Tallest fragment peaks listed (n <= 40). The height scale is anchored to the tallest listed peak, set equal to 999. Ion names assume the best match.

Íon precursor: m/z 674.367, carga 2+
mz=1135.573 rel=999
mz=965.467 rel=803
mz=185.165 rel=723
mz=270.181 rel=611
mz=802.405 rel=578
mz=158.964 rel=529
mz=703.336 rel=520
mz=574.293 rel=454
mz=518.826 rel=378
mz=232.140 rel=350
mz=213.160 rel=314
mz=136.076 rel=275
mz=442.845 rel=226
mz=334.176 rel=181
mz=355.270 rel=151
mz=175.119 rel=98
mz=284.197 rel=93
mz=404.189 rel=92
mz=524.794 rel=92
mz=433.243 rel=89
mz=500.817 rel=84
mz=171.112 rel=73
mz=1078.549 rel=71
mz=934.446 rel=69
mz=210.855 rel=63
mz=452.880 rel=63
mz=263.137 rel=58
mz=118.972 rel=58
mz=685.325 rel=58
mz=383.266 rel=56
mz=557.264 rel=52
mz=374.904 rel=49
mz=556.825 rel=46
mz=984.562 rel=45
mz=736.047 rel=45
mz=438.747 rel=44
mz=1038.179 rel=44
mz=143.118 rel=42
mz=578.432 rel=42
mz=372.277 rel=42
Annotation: 175.119 y1+ +R; 232.140 y2+ +G; 404.189 y4+ +GD; 574.293 y6+ +GL; 703.336 y7+ +E; 802.405 y8+ +V; 965.467 y9+ +Y; 1078.549 y10+ +L; 1135.573 y11+ +G; 213.160 b2+ +VI; 270.181 b3+ +G; 383.266 b4+ +L; 557.264 y6-NH3+; 685.325 y7-H2O+; 185.165 a2+; 355.270 a4+; 143.118 int(IG-CO); 171.112 int(IG); 263.137 int(YV); 284.197 int(IGL); 334.176 int(GLY); 433.243 int(GLYV); 136.076 imm Y
Candidate peptides:
* VIGLYVEGLGDGR (very high)
Mods: none; Monoisotopic mass: 1346.7194 Da; Share of listed intensity explained: 78%; Bond coverage: 9 of 12; From protein: CoA-binding protein (NVIE_003120, A0A060HMT2); Protein positions: 458-470; Protein's organism: Nitrososphaera viennensis; Measured neutral mass: 1346.719 Da

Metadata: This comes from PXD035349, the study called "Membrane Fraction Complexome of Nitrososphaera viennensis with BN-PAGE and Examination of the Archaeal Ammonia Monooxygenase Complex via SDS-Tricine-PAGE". Sample from Nitrososphaera viennensis EN76. Recorded for this sample: strain: EN76; material: membrane fraction; medium: freshwater medium with ammonium chloride and pyruvate; setting: continuous bioreactor culture; extract: n-dodecyl-beta-D-maltoside solubilised membrane proteins, gel bands. The protease here was trypsin. The measurements were made on Q Exactive HF. Peaks come from MaxQuant's processed lists, in which most multiply charged fragments are given as 1+.